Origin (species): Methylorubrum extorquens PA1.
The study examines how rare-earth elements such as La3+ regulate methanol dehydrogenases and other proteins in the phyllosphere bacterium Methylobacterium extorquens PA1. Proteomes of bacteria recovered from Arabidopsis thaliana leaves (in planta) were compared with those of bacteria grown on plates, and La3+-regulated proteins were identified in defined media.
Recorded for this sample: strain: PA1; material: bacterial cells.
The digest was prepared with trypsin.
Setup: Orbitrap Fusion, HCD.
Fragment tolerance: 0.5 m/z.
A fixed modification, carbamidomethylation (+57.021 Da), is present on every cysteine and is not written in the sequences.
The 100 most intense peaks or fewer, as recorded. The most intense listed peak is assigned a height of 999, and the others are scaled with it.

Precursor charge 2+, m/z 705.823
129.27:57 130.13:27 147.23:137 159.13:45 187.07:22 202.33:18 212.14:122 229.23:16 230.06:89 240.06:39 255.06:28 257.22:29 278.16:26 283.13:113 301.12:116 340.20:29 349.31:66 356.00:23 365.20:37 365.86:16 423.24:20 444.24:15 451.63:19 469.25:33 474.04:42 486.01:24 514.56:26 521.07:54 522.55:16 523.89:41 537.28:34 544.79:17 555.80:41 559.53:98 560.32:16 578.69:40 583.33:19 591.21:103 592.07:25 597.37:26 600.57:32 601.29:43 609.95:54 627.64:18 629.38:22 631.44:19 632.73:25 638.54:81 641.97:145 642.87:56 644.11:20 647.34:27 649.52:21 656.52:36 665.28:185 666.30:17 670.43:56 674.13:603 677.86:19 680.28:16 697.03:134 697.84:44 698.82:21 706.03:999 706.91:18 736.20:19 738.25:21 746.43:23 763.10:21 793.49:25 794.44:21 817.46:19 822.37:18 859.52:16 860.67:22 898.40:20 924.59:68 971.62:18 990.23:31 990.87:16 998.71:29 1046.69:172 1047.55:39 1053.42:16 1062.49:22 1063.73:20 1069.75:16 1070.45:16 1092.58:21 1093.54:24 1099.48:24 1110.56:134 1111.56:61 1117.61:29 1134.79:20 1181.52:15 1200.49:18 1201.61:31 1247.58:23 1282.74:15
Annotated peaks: y1 +K 147.23, y3 +AM[Oxidation] 365.20, y5 +GD 537.28, y6 +K 665.28, y7 +Q 793.49, y8 +M 924.59, y10 +GE 1110.56, y11 +A 1181.52, y11++ 591.21, y12 +T 1282.74, y12++ 641.97, y13++ +G 670.43, b3 +AGT 230.06, b4 +A 301.12, b8 746.43, b11 +KGD 1046.69, b12 +A 1117.61, b12++ 559.53, y10-H2O 1092.58, y10-NH3 1093.54, b3-H2O 212.14, b4-H2O 283.13, b5-H2O 340.20, b6-H2O 469.25, b12-H2O 1099.48, b13-NH3 1247.58, a3 202.33, precursor-H2O++ 697.03, y6 isotope 666.30, b11 isotope 1047.55, y10 isotope 1111.56
Best candidate: AGTAGEMQKGDAM[Oxidation]K
Est. probability: 0.99
Modified residues: oxidation on M13
Formula: C55H95N17O22S2
Monoisotopic mass: 1409.6279 Da
Cleavages seen: 11 of 13
Protein: Lipoprotein (KEC54_19145, A0AAX3WDE1)
Position in protein: 43-56
Species: Methylorubrum extorquens
Residues whose order the peaks leave open: G5-E6, G10-D11